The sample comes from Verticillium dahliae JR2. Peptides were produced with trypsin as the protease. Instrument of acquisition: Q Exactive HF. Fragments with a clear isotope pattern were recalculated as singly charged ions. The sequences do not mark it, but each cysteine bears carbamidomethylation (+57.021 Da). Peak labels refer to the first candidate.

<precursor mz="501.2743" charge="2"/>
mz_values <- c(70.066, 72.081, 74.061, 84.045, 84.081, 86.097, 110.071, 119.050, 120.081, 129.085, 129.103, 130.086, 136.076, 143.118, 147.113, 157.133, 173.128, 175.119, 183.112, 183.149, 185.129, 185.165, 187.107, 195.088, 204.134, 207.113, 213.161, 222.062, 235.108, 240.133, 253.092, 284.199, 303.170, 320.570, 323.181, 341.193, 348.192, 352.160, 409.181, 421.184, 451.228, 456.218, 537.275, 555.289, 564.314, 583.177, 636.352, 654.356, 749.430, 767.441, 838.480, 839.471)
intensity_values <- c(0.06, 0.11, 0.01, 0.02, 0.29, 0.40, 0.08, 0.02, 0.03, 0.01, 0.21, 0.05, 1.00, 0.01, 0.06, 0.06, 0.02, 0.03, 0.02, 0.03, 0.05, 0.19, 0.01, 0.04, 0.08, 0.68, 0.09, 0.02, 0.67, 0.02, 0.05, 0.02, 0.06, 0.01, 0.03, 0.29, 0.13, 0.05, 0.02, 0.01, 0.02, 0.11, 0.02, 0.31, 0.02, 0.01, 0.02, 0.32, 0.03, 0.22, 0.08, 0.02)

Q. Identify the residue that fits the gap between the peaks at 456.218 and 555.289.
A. Delta = 99.071; match: valine (V) (residue mass 99.068).

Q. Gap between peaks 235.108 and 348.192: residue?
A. Observed difference: 113.084. Matching residue: leucine or isoleucine (L/I). Residue mass: 113.084.

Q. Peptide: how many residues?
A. 9 amino acid residues.

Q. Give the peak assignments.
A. 147.113: y1 +K, 204.134: y2 +G, 341.193: y3 +H, 456.218: y4 +D, 555.289: y5 +V, 654.356: y6 +V, 767.441: y7 +L, 838.480: y8 +A, 235.108: b2 +YA, 348.192: b3 +L, 129.103: y1-H2O, 130.086: y1-NH3, 187.107: y2-NH3, 323.181: y3-H2O, 537.275: y5-H2O, 636.352: y6-H2O, 749.430: y7-H2O, 207.113: a2, 157.133: internal AL-CO, 185.129: internal AL, 185.165: internal LV-CO, 195.088: internal HG, 213.161: internal LV, 253.092: internal DH, 284.199: internal ALV, 352.160: internal VDH, 409.181: internal VDHG, 451.228: internal VVDH, 72.081: immonium V, 84.081: immonium K-NH3, 86.097: immonium L/I, 110.071: immonium H, 136.076: immonium Y

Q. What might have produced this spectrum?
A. YALVVDHGK, high, 99%

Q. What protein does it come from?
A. Thioredoxin peroxidase (BJF96_g8783, A0A2J8E1W9), residues 133 to 141.